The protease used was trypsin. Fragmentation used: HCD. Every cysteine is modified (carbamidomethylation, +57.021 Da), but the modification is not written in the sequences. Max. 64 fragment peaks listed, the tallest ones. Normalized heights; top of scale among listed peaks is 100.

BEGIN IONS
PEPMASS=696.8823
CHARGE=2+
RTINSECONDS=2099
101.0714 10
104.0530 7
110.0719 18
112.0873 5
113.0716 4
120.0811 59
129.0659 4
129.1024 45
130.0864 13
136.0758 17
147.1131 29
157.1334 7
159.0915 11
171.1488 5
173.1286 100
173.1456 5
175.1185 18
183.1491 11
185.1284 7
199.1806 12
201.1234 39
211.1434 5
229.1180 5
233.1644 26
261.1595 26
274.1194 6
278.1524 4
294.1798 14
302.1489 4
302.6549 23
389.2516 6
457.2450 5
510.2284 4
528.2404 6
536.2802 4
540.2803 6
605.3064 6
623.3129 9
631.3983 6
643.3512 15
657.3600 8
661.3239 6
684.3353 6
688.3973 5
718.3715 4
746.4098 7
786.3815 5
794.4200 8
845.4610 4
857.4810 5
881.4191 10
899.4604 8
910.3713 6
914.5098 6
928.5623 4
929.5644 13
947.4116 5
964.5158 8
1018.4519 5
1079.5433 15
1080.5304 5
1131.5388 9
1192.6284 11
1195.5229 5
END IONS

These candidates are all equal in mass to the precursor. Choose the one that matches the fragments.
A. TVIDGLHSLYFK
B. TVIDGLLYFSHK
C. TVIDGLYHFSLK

A, i.e. TVIDGLHSLYFK. Compare the matched b and y ions: 10 for A, 7 for B and 8 for C.

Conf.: high, 99%
Interpreted peaks:
- imm(H), 110.0719
- imm(F), 120.0811
- y1-H2O, 129.1024
- y1-NH3, 130.0864
- imm(Y), 136.0758
- y1, 147.1131
- a2, 173.1286
- b2, 201.1234
- int. ID, 229.1180
- y2, 294.1798
- y3, 457.2450
- y9++, 540.2803
- y5, 657.3600
- y6, 794.4200
- y8, 964.5158
- y9, 1079.5433
- y10, 1192.6284